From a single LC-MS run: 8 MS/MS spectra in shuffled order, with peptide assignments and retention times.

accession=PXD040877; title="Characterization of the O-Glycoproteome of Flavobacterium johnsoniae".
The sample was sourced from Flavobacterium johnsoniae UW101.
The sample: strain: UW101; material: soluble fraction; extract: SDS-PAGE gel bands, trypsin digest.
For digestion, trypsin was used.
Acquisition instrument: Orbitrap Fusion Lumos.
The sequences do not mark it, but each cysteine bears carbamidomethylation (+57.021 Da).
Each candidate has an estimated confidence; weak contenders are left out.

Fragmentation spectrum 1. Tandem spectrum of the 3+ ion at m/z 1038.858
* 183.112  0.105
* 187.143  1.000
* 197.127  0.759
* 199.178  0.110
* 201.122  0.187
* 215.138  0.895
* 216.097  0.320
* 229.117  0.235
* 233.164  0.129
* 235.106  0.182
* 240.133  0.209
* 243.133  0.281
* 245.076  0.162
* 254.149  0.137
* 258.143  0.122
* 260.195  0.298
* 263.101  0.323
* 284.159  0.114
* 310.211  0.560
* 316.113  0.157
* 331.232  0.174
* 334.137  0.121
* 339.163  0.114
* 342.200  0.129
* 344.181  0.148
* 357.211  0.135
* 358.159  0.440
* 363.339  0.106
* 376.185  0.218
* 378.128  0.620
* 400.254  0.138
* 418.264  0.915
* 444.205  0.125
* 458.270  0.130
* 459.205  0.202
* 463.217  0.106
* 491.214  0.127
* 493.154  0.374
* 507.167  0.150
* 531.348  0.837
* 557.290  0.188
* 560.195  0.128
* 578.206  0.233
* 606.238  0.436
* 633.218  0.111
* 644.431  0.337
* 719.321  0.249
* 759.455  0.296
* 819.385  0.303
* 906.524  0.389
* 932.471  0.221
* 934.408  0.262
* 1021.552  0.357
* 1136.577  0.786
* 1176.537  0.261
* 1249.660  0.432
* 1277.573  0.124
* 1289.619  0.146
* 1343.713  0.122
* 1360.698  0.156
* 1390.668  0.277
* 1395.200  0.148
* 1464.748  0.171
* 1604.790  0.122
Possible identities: {"ITLEDFDAEKLDLFSQLDDFDIISALK": 0.99}
Fragment annotation: 260.195 = y2+ | 331.232 = y3+ | 418.264 = y4+ | 531.348 = y5+ | 644.431 = y6+ | 759.455 = y7+ | 906.524 = y8+ | 1021.552 = y9+ | 1136.577 = y10+ | 1249.660 = y11+ | 1464.748 = y13+ | 215.138 = b2+ | 1390.668 = b12+ | 400.254 = y4-H2O+ | 201.122 = y4-NH3++ | 1360.698 = y12-NH3+ | 197.127 = b2-H2O+ | 310.211 = b3-H2O+ | 187.143 = a2+ | 216.097 = internal SQ | 229.117 = internal LD | 235.106 = internal FS | 240.133 = internal EK-H2O | 243.133 = internal LE | 245.076 = internal ED | 258.143 = internal EK | 263.101 = internal DF | 316.113 = internal DAE | 334.137 = internal FDA | 342.200 = internal LDL | 344.181 = internal TLE | 357.211 = internal KLD | 358.159 = internal LED | 376.185 = internal DLF | 378.128 = internal DFD | 444.205 = internal DAEK | 459.205 = internal TLED | 463.217 = internal DLFS | 491.214 = internal LDDF | 493.154 = internal DDFD | 507.167 = internal EDFD
Retention time: 54.1 min

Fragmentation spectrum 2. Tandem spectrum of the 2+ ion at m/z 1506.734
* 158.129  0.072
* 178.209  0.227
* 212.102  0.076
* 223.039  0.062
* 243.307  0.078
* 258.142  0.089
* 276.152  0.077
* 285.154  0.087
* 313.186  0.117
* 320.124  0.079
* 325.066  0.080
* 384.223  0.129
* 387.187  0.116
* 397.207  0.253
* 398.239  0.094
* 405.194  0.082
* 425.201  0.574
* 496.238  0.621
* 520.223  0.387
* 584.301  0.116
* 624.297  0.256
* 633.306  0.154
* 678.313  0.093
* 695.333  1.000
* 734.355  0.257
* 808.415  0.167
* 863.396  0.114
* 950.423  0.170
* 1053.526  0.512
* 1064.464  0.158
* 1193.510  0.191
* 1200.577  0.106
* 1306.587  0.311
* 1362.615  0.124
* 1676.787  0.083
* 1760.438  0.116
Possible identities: {"[-17.0265]-QEALAQALGTNQQAVSIIENSETIDEEK": 0.90}
Fragment annotation: 276.152 = y2+ | 405.194 = y3+ | 520.223 = y4+ | 633.306 = y5+ | 734.355 = y6+ | 863.396 = y7+ | 950.423 = y8+ | 1064.464 = y9+ | 1193.510 = y10+ | 1306.587 = y11+ | 425.201 = b4+ | 496.238 = b5+ | 624.297 = b6+ | 695.333 = b7+ | 808.415 = b8+ | 258.142 = y2-H2O+ | 387.187 = y3-H2O+ | 397.207 = a4+ | 313.186 = internal LAQ | 384.223 = internal ALAQ
Retention time: 48.1 min

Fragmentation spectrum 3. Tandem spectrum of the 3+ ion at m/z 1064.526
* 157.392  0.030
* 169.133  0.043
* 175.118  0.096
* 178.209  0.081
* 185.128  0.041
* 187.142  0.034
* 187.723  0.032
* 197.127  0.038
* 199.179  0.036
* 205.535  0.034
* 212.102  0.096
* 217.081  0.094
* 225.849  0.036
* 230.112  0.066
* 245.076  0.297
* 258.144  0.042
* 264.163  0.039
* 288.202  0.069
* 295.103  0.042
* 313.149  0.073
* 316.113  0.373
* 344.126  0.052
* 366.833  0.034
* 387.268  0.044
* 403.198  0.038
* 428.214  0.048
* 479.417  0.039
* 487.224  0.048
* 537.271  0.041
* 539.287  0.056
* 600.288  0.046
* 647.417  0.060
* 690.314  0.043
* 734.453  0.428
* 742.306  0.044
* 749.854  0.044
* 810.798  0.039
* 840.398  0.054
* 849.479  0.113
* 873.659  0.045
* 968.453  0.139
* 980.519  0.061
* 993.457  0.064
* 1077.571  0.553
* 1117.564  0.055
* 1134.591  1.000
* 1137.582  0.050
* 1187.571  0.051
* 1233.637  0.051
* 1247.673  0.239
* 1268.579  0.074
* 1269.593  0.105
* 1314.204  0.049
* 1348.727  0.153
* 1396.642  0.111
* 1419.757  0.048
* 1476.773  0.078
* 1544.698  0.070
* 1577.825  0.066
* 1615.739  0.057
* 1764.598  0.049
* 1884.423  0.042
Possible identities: {"DEALGEQLHFQQFATGATLGPMDSFLVLR": 0.99}
Fragment annotation: 175.118 = y1+ | 288.202 = y2+ | 387.268 = y3+ | 647.417 = y5+ | 734.453 = y6+ | 849.479 = y7+ | 980.519 = y8+ | 1077.571 = y9+ | 539.287 = y9++ | 1134.591 = y10+ | 1247.673 = y11+ | 1348.727 = y12+ | 1419.757 = y13+ | 1476.773 = y14+ | 1577.825 = y15+ | 245.076 = b2+ | 316.113 = b3+ | 993.457 = b9+ | 1268.579 = b11+ | 1396.642 = b12+ | 1117.564 = y10-NH3+ | 690.314 = b12-NH3++ | 217.081 = a2+ | 185.128 = internal AL | 212.102 = internal ATG-H2O | 230.112 = internal ATG | 344.126 = internal PMD | 428.214 = internal LGEQ | 1269.593 = b11+ isotope
Retention time: 48.5 min

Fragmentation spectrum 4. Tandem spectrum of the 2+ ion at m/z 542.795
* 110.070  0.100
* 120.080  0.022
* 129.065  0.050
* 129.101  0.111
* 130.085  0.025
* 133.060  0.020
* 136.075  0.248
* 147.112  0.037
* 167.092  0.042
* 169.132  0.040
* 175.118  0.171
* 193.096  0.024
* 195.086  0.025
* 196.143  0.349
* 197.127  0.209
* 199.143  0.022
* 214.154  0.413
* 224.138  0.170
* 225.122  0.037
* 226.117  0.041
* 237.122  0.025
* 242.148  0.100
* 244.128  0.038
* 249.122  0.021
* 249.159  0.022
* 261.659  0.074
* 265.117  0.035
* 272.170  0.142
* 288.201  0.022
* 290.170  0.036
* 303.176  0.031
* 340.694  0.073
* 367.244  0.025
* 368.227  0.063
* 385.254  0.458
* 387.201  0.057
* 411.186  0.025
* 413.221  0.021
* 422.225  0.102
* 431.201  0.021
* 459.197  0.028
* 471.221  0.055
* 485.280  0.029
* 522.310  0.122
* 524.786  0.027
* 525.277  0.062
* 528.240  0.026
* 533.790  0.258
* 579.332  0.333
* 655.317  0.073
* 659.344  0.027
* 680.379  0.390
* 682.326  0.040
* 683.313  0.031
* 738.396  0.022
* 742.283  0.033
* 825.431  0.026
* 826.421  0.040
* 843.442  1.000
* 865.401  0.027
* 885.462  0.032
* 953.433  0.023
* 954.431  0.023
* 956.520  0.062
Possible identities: {"QIYTGHPLR": 0.99}
Fragment annotation: 175.118 = y1+ | 288.201 = y2+ | 385.254 = y3+ | 522.310 = y4+ | 261.659 = y4++ | 579.332 = y5+ | 290.170 = y5++ | 680.379 = y6+ | 340.694 = y6++ | 843.442 = y7+ | 422.225 = y7++ | 956.520 = y8+ | 242.148 = b2+ | 367.244 = y3-H2O+ | 368.227 = y3-NH3+ | 825.431 = y7-H2O+ | 826.421 = y7-NH3+ | 413.221 = y7-H2O++ | 224.138 = b2-H2O+ | 225.122 = b2-NH3+ | 387.201 = b3-H2O+ | 682.326 = b6-H2O+ | 683.313 = b6-NH3+ | 214.154 = a2+ | 533.790 = p-H2O++ | 167.092 = internal GH-CO | 195.086 = internal GH | 237.122 = internal YT-CO | 265.117 = internal YT | 459.197 = internal YTGH | 110.070 = imm(H) | 136.075 = imm(Y)
Retention time: 22.4 min

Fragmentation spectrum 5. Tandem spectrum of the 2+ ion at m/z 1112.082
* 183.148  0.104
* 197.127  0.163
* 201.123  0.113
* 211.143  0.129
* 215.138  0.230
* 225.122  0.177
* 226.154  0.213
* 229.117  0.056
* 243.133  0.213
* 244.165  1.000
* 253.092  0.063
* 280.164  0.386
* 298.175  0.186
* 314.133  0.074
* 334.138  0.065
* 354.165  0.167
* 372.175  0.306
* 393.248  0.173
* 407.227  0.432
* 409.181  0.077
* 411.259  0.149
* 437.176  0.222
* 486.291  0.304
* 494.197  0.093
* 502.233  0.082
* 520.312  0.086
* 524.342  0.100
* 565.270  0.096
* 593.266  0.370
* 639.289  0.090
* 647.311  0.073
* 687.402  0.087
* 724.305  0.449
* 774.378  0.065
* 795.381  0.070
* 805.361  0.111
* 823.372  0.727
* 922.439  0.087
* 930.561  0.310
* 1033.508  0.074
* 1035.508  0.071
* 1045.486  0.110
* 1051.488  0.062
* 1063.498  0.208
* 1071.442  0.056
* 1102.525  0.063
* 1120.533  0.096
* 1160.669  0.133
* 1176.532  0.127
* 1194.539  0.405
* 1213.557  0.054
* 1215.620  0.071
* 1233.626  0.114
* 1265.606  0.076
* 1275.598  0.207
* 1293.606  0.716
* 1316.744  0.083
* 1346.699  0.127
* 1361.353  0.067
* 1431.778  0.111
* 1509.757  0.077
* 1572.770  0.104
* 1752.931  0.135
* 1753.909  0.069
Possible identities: {"EIEVPSHDGVMVPLSIIYPK": 0.99}
Fragment annotation: 244.165 = y2+ | 407.227 = y3+ | 520.312 = y4+ | 930.561 = y8+ | 1160.669 = y10+ | 1431.778 = y13+ | 1752.931 = y16+ | 243.133 = b2+ | 372.175 = b3+ | 1063.498 = b10+ | 1194.539 = b11+ | 1293.606 = b12+ | 647.311 = b12++ | 226.154 = y2-H2O+ | 225.122 = b2-H2O+ | 354.165 = b3-H2O+ | 774.378 = b7-H2O+ | 1045.486 = b10-H2O+ | 1176.532 = b11-H2O+ | 1275.598 = b12-H2O+ | 1572.770 = b15-H2O+ | 215.138 = a2+ | 1035.508 = a10+ | 1265.606 = a12+ | 183.148 = internal PL-CO | 197.127 = internal VP | 201.123 = internal LS | 211.143 = internal PL | 229.117 = internal EV | 253.092 = internal HD | 280.164 = internal PLS-H2O | 298.175 = internal PLS | 409.181 = internal HDGV | 411.259 = internal PLSI | 437.176 = internal PSHD | 494.197 = internal PSHDG | 524.342 = internal PLSII | 593.266 = internal PSHDGV | 687.402 = internal PLSIIY
Retention time: 41.3 min

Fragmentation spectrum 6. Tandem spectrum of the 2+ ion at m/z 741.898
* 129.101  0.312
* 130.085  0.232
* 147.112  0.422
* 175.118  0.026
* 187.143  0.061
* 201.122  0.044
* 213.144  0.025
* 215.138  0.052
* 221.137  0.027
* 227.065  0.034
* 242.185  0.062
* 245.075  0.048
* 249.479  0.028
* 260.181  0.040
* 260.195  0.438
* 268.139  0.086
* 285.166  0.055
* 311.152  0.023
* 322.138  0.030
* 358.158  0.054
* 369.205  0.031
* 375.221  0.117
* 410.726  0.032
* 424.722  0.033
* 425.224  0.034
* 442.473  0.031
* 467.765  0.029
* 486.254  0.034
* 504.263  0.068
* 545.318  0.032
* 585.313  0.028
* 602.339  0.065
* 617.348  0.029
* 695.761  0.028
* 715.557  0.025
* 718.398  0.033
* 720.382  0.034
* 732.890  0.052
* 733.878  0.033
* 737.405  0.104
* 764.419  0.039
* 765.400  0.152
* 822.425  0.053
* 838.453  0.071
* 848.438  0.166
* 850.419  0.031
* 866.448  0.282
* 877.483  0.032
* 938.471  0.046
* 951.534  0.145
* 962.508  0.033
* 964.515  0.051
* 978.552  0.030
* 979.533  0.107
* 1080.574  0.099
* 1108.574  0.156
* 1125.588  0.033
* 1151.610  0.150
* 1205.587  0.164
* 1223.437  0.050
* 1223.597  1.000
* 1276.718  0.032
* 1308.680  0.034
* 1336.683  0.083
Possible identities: {"QRLFGYTIEDLK": 0.99}
Fragment annotation: 147.112 = y1+ | 260.195 = y2+ | 375.221 = y3+ | 504.263 = y4+ | 617.348 = y5+ | 718.398 = y6+ | 938.471 = y8+ | 285.166 = b2+ | 545.318 = b4+ | 602.339 = b5+ | 765.400 = b6+ | 866.448 = b7+ | 979.533 = b8+ | 1108.574 = b9+ | 1223.597 = b10+ | 1336.683 = b11+ | 129.101 = y1-H2O+ | 130.085 = y1-NH3+ | 242.185 = y2-H2O+ | 486.254 = y4-H2O+ | 268.139 = b2-NH3+ | 585.313 = b5-NH3+ | 848.438 = b7-H2O+ | 424.722 = b7-H2O++ | 962.508 = b8-NH3+ | 1205.587 = b10-H2O+ | 737.405 = a6+ | 838.453 = a7+ | 951.534 = a8+ | 1080.574 = a9+ | 1308.680 = a11+ | 732.890 = p-H2O++ | 187.143 = internal TI-CO | 215.138 = internal TI | 227.065 = internal ED-H2O | 245.075 = internal ED | 322.138 = internal GYT | 358.158 = internal IED | 425.224 = b7-H2O++ isotope
Retention time: 34.0 min

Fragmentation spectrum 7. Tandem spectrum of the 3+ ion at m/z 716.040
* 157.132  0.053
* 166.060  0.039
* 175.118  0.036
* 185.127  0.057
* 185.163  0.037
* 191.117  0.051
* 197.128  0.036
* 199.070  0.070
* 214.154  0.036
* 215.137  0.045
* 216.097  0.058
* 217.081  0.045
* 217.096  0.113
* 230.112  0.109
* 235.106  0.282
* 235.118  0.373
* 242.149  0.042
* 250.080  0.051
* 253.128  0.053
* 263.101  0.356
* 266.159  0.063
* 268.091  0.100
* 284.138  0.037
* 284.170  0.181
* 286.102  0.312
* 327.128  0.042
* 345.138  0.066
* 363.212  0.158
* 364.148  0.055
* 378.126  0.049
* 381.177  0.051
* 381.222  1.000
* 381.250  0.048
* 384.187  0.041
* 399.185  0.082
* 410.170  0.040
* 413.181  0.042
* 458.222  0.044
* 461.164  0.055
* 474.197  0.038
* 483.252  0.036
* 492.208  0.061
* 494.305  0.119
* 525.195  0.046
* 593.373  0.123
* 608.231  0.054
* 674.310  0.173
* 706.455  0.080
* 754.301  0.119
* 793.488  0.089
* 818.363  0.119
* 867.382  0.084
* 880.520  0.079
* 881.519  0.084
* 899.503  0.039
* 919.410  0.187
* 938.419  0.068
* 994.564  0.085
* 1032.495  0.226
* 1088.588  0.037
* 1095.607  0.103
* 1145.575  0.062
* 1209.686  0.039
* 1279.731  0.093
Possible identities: {"FDFDTQIALTNSSIVIPHK": 0.99}
Fragment annotation: 284.170 = y2+ | 381.222 = y3+ | 191.117 = y3++ | 494.305 = y4+ | 593.373 = y5+ | 706.455 = y6+ | 793.488 = y7+ | 880.520 = y8+ | 994.564 = y9+ | 1095.607 = y10+ | 1279.731 = y12+ | 263.101 = b2+ | 410.170 = b3+ | 525.195 = b4+ | 754.301 = b6+ | 867.382 = b7+ | 938.419 = b8+ | 266.159 = y2-H2O+ | 363.212 = y3-H2O+ | 608.231 = b5-H2O+ | 235.106 = a2+ | 157.132 = internal IA-CO | 185.127 = internal IA | 197.128 = internal LT-H2O | 199.070 = internal DT-H2O | 214.154 = internal QI-CO | 215.137 = internal LT | 216.097 = internal TN | 217.081 = internal DT | 230.112 = internal TQ | 235.118 = internal PH | 242.149 = internal QI | 327.128 = internal DTQ-H2O | 345.138 = internal DTQ | 364.148 = internal FDT | 378.126 = internal DFD | 458.222 = internal DTQI | 492.208 = internal FDTQ | 881.519 = y8+ isotope
Retention time: 40.3 min

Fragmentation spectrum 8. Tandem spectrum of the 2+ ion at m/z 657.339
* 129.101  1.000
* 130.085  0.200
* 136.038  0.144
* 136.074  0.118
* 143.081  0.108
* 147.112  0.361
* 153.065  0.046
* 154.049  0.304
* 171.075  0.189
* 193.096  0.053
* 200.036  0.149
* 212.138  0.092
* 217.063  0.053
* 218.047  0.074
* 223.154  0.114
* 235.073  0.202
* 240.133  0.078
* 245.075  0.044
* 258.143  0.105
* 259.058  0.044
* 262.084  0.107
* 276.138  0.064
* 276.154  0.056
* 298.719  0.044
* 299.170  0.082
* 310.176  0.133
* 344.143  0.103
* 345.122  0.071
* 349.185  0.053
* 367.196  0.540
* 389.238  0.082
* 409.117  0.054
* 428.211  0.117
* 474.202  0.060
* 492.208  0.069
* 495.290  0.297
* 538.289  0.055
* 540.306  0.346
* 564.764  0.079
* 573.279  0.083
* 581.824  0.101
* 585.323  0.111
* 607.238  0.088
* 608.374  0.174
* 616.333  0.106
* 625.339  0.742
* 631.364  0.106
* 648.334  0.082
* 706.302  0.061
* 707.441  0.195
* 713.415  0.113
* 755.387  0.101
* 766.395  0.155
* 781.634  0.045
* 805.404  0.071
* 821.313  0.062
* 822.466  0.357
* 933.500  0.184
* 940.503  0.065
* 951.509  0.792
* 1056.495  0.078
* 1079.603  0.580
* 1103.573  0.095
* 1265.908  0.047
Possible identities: {"SM[+15.9949]KEDVLKGYK": 0.99}
Fragment annotation: 147.112 = y1+ | 310.176 = y2+ | 367.196 = y3+ | 495.290 = y4+ | 608.374 = y5+ | 707.441 = y6+ | 822.466 = y7+ | 951.509 = y8+ | 1079.603 = y9+ | 540.306 = y9++ | 235.073 = b2+ | 492.208 = b4+ | 607.238 = b5+ | 706.302 = b6+ | 129.101 = y1-H2O+ | 130.085 = y1-NH3+ | 349.185 = y3-H2O+ | 933.500 = y8-H2O+ | 171.075 = b2-CH4SO+ | 217.063 = b2-H2O+ | 299.170 = b3-CH4SO+ | 428.211 = b4-CH4SO+ | 474.202 = b4-H2O+ | 755.387 = b7-CH4SO+ | 940.503 = b9-CH4SO+ | 1103.573 = b10-CH4SO+ | 625.339 = p-CH4SO++ | 648.334 = p-H2O++ | 240.133 = internal KE-H2O | 245.075 = internal ED | 258.143 = internal KE | 276.138 = internal M[+15.9949]K | 344.143 = internal EDV | 136.074 = imm(Y)
Retention time: 20.7 min